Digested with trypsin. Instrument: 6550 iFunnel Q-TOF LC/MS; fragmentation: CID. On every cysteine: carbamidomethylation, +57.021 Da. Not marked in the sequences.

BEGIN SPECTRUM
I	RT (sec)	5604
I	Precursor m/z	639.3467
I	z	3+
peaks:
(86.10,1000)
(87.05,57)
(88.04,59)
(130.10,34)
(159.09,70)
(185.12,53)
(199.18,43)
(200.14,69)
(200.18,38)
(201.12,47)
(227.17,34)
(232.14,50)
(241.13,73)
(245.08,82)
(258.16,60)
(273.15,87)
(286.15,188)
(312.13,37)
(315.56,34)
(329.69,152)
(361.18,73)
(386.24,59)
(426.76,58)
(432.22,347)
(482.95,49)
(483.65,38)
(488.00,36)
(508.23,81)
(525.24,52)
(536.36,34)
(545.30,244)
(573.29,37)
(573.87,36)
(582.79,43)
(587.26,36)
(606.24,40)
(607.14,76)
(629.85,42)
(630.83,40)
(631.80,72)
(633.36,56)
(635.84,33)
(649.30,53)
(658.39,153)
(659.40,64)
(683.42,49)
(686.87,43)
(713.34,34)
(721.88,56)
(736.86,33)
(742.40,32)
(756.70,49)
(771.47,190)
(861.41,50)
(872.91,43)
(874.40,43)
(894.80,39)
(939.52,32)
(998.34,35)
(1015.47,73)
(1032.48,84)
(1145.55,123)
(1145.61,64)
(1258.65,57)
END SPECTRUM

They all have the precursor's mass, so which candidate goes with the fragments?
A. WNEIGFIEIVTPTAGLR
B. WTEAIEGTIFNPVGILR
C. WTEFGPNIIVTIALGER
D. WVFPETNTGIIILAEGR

D, namely WVFPETNTGIIILAEGR.

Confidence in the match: 99%
Matched peaks:
86.10	imm L/I
87.05	imm N
159.09	imm W
232.14	y2
258.16	a2
273.15	y5++
286.15	b2
329.69	y6++
361.18	y3
386.24	y7++
432.22	y4
545.30	y5
658.39	y6
742.40	y14++
771.47	y7
874.40	b7
1015.47	b9-NH3
1032.48	b9
1145.55	b10
1258.65	b11